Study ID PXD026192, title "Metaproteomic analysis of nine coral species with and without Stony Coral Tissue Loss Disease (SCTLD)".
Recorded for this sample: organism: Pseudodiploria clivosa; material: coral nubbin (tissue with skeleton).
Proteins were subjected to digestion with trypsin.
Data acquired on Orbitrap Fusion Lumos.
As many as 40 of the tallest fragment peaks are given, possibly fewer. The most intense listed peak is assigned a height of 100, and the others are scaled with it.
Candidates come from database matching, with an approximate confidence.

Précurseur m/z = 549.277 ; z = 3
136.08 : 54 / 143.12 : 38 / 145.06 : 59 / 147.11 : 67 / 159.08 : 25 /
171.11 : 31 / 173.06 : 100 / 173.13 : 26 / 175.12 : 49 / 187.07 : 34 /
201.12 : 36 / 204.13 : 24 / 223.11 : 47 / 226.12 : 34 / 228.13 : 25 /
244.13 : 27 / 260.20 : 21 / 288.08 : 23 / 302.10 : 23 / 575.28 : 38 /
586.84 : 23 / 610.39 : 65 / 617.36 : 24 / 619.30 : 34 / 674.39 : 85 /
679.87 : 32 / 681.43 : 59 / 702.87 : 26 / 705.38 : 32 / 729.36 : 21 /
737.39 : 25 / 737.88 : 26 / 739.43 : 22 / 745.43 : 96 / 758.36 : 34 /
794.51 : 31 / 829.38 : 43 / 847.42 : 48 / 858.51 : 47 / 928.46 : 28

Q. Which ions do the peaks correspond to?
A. y1 +K = 147.11; y2 +I = 260.20; y5 +PM[+15.9949]L = 617.36; y6 +G = 674.39; y7 +A = 745.43; y8 +L = 858.51; y11++ +ADK = 586.84; y13++ +GE = 679.87; y14++ +D = 737.39; b2 +GD = 173.06; b3 +D = 288.08; y6-CH4SO = 610.39; y7-CH4SO = 681.43; y8-CH4SO = 794.51; y14-CH4SO++ = 705.38; a2 = 145.06; internal AGP = 226.12; internal DGE = 302.10

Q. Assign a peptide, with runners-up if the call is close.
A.
- GDDGEADKLAGPM[+15.9949]LIK | almost certain, 99%

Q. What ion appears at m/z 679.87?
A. m/z 679.87 is due to y13++, that is, the last 13 residues (GEADKLAGPMLIK), charge 2+.

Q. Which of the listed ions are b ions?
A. b2 and b3.